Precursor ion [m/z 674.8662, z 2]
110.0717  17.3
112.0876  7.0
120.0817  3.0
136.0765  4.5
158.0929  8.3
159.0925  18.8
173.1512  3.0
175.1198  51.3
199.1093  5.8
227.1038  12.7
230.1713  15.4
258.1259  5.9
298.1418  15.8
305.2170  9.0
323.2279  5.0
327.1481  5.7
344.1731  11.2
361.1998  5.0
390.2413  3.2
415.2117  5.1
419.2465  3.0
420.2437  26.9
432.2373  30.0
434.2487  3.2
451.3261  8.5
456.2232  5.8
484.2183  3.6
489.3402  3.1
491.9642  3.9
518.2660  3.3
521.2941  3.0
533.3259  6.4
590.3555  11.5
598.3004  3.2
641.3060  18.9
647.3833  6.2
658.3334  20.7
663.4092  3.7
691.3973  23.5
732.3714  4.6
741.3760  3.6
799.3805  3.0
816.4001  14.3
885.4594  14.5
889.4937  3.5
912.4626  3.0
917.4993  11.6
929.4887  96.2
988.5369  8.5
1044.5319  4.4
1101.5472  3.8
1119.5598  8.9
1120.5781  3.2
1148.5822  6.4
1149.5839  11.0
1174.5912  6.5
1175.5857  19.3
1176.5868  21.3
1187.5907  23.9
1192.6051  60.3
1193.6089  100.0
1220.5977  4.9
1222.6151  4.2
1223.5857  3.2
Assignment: (tmtpro)-DIGTPEAWR
Confidence in the match: confident
Alternatives: none in contention
Theoretical neutral mass: 1347.7108 Da
Intensity explained: 52%
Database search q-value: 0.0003
Measured neutral mass: 1347.718 Da
Order not shown by the fragments: P5-E6
Labelled peaks: 112.0876 -> immonium R-NH3, 158.0929 -> y1-NH3, 159.0925 -> immonium W, 175.1198 -> y1, 199.1093 -> int(TP), 227.1038 -> int(PE), 258.1259 -> int(AW), 298.1418 -> int(PEA), 305.2170 -> cleaved tag, 344.1731 -> y2-NH3, 361.1998 -> y2, 415.2117 -> y3-NH3, 420.2437 -> b1, 432.2373 -> y3, 484.2183 -> int(PEAW), 533.3259 -> b2, 590.3555 -> b3, 641.3060 -> y5-NH3, 658.3334 -> y5, 691.3973 -> b4, 741.3760 -> y6-H2O, 799.3805 -> y7-NH3, 816.4001 -> y7, 889.4937 -> a6, 912.4626 -> y8-NH3, 917.4993 -> b6, 929.4887 -> y8, 988.5369 -> b7

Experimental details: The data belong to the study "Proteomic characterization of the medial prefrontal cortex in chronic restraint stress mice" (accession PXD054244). The sample was sourced from Mus musculus. Experimental condition: material: medial prefrontal cortex. Cleavage enzyme: trypsin. Tandem mass spectra were obtained on Orbitrap Fusion Lumos.